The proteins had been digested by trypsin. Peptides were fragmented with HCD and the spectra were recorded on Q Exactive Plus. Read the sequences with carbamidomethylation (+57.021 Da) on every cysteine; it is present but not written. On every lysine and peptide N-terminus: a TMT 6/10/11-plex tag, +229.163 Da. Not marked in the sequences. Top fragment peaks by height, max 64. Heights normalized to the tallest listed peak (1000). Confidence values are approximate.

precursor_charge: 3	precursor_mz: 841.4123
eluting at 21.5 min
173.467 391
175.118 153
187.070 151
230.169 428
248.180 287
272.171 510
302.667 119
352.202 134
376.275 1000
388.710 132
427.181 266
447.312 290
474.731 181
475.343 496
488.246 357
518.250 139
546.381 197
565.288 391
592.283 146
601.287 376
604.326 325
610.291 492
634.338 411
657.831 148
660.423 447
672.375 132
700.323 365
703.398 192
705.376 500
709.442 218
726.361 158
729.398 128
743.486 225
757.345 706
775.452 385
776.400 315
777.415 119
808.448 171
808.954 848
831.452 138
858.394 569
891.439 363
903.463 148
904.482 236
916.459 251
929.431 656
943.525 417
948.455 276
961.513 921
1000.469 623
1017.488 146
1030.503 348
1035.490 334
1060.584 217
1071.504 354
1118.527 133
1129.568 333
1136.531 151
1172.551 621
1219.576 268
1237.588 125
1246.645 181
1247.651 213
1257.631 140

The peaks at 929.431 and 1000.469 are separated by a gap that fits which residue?
The spacing of 71.038 matches alanine (A), whose residue mass is 71.037.

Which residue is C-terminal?
Arginine, i.e. R.

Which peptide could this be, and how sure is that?
1) FDAAAADGSTTITAAATGPDSEPR, 99%

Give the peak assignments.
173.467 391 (?)
175.118 153 (y1)
187.070 151 (?)
230.169 428 (tag ion)
248.180 287 (?)
272.171 510 (y2)
302.667 119 (?)
352.202 134 (?)
376.275 1000 (?)
388.710 132 (?)
427.181 266 (?)
447.312 290 (?)
474.731 181 (?)
475.343 496 (?)
488.246 357 (y4)
518.250 139 (?)
546.381 197 (?)
565.288 391 (?)
592.283 146 (?)
601.287 376 (?)
604.326 325 (?)
610.291 492 (?)
634.338 411 (b4)
657.831 148 (?)
660.423 447 (?)
672.375 132 (?)
700.323 365 (y6)
703.398 192 (?)
705.376 500 (b5)
709.442 218 (?)
726.361 158 (?)
729.398 128 (?)
743.486 225 (?)
757.345 706 (y7)
775.452 385 (?)
776.400 315 (?)
777.415 119 (?)
808.448 171 (?)
808.954 848 (?)
831.452 138 (?)
858.394 569 (y8)
891.439 363 (b7)
903.463 148 (?)
904.482 236 (?)
916.459 251 (?)
929.431 656 (y9)
943.525 417 (?)
948.455 276 (b8)
961.513 921 (?)
1000.469 623 (y10)
1017.488 146 (b9-H2O)
1030.503 348 (?)
1035.490 334 (b9)
1060.584 217 (?)
1071.504 354 (y11)
1118.527 133 (b10-H2O)
1129.568 333 (?)
1136.531 151 (b10)
1172.551 621 (y12)
1219.576 268 (b11-H2O)
1237.588 125 (b11)
1246.645 181 (?)
1247.651 213 (?)
1257.631 140 (?)

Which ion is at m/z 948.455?
m/z 948.455 corresponds to b8, i.e. the first 8 residues (FDAAAADG), charge 1+.